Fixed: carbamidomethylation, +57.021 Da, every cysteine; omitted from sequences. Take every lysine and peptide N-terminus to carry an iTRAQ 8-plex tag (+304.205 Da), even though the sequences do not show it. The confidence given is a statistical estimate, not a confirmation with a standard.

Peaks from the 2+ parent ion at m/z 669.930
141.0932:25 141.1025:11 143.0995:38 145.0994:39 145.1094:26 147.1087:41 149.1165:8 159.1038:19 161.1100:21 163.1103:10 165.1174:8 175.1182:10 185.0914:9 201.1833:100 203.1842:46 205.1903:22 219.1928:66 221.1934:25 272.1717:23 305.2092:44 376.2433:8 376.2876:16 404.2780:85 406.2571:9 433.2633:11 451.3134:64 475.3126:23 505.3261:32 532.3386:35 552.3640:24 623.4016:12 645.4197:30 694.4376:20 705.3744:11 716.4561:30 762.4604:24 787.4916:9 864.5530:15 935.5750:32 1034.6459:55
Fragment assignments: 451.3134 y1 +K, 552.3640 y2 +T, 623.4016 y3 +A, 694.4376 y4 +A, 864.5530 y6 +GL, 935.5750 y7 +A, 404.2780 b1 +V, 475.3126 b2 +A, 532.3386 b3 +G, 645.4197 b4 +L, 716.4561 b5 +A, 787.4916 b6 +A, 376.2876 a1, 305.2092 cleaved tag
Candidate: VAGLAATK (near certain, 99%)
Chemical formula: C46[13C]14H107N15[15N]2O16 | Cleavages seen: 7 of 7 | Order not shown by the fragments: none

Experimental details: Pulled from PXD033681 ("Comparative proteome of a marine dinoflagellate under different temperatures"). The sample under study is from Prorocentrum donghaiense. Conditions of this sample: material: cells; medium: K medium in filtered seawater (30 psu); itraq mix: 19, 22, 25 and 28 °C, two biological replicates each. Proteolysis: trypsin. The fragmentation method was HCD, and the measurements were made on Q Exactive.